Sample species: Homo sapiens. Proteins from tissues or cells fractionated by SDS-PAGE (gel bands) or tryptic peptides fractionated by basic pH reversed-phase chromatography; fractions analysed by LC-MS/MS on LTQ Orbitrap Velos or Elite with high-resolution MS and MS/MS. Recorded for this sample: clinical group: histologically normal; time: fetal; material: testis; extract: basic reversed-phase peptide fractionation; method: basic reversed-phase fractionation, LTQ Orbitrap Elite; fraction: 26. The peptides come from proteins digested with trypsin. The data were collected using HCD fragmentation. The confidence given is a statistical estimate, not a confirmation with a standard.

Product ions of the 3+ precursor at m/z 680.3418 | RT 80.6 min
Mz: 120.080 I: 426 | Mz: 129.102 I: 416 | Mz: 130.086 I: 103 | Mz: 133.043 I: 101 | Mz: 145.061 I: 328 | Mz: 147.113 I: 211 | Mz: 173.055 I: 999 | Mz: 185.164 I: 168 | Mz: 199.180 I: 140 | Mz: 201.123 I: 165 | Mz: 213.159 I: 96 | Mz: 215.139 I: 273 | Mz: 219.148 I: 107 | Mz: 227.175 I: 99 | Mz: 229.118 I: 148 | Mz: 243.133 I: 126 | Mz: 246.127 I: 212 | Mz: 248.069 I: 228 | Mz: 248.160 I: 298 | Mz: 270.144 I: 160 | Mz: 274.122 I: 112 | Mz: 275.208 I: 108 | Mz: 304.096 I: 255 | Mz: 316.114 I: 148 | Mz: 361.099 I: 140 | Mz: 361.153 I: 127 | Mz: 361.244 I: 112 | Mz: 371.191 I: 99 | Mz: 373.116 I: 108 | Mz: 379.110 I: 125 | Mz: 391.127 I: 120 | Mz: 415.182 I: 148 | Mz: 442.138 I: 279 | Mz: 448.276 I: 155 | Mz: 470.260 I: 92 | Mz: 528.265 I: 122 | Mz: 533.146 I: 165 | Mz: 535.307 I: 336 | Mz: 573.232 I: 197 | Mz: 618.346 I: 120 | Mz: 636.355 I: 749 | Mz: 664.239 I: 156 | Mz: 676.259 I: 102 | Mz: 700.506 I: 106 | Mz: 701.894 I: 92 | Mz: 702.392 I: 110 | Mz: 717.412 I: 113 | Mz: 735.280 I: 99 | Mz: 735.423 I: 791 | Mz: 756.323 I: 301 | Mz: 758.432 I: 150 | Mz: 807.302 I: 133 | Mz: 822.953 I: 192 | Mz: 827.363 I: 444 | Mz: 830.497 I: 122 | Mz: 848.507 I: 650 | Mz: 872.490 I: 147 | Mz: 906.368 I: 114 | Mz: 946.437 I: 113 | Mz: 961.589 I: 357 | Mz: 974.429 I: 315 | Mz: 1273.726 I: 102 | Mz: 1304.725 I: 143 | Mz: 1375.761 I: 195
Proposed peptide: [Carbamyl]-EMSC[Carbamidomethyl]IAEDVIIVTSSLTK
How sure: firm, 99%
Mods: carbamylation on the N-terminus and carbamidomethylation on C4 | Calculated monoisotopic mass: 2037.9962 Da | Error: +3.6 ppm | Protein: Coatomer subunit gamma-1 (COPG1, Q9Y678) | Residues: 94-111 | Species: Homo sapiens
Fragment assignments: 147.113 y1, 248.160 y2, 361.244 y3, 448.276 y4, 535.307 y5, 636.355 y6, 735.423 y7, 848.507 y8, 961.589 y9, 1304.725 y12, 1375.761 y13, 173.055 b1, 304.096 b2, 391.127 b3, 664.239 b5, 735.280 b6, 129.102 y1-H2O, 130.086 y1-NH3, 618.346 y6-H2O, 717.412 y7-H2O, 830.497 y8-H2O, 373.116 b3-H2O, 533.146 b4-H2O, 145.061 a1, 185.164 int. VI-CO, 199.180 int. II-CO, 201.123 int. VT, 213.159 int. VI, 215.139 int. LT, 227.175 int. II, 246.127 int. C[Carbamidomethyl]I-CO, 248.069 int. SC[Carbamidomethyl], 274.122 int. C[Carbamidomethyl]I, 316.114 int. AED, 361.099 int. MSC[Carbamidomethyl]-H2O, 361.153 int. SC[Carbamidomethyl]I, 379.110 int. MSC[Carbamidomethyl], 415.182 int. AEDV, 133.043 C(cam) immonium